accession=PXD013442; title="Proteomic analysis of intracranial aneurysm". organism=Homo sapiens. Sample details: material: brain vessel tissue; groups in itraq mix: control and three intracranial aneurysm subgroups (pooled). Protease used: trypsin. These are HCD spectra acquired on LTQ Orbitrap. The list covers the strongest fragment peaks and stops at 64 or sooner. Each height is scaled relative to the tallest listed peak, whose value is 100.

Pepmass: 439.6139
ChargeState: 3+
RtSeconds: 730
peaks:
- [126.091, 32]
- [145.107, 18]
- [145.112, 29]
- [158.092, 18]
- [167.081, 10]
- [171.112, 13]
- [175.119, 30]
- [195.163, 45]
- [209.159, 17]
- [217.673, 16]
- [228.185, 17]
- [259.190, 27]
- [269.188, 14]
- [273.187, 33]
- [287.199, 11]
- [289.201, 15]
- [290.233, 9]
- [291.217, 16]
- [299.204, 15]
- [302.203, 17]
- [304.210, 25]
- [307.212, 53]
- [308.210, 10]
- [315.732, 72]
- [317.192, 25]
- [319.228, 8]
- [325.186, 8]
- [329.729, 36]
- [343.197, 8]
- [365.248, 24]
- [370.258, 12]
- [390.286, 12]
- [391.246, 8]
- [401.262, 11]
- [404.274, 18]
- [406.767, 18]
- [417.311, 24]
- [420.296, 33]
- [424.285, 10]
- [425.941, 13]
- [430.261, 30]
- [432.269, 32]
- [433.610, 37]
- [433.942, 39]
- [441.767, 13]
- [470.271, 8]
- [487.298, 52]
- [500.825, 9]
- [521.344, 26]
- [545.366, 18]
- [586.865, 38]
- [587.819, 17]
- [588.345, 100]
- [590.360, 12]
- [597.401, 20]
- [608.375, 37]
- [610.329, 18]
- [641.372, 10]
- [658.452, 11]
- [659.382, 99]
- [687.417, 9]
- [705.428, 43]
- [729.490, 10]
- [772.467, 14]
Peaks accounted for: 175.119 is y1, 317.192 is y3, 487.298 is y4, 588.345 is y5, 659.382 is y6, 772.467 is y7, 417.311 is b1, 209.159 is b1^2+, 545.366 is b2, 273.187 is b2^2+, 658.452 is b3, 329.729 is b3^2+, 729.490 is b4, 365.248 is b4^2+, 500.825 is b6^2+, 158.092 is y1-NH3, 470.271 is y4-NH3, 641.372 is y6-H2O, 441.767 is y8-H2O^2+, 406.767 is b5-H2O^2+, 433.610 is prec-H2O^3+, 433.942 is prec-NH3^3+, 325.186 is internal ATK[Acetyl]-H2O, 343.197 is internal ATK[Acetyl], 126.091 is immonium K(ac)-NH3
Match: [iTRAQ4plex]-K[iTRAQ4plex]QLATK[Acetyl]AAR
Confidence: 90%
Mods: an iTRAQ 4-plex tag on the N-terminus, an iTRAQ 4-plex tag on K1 and acetylation on K6; Mass error: +1.5 ppm; Matched intensity: 45%; Cleavages seen: 7 of 8; Residues whose order the peaks leave open: none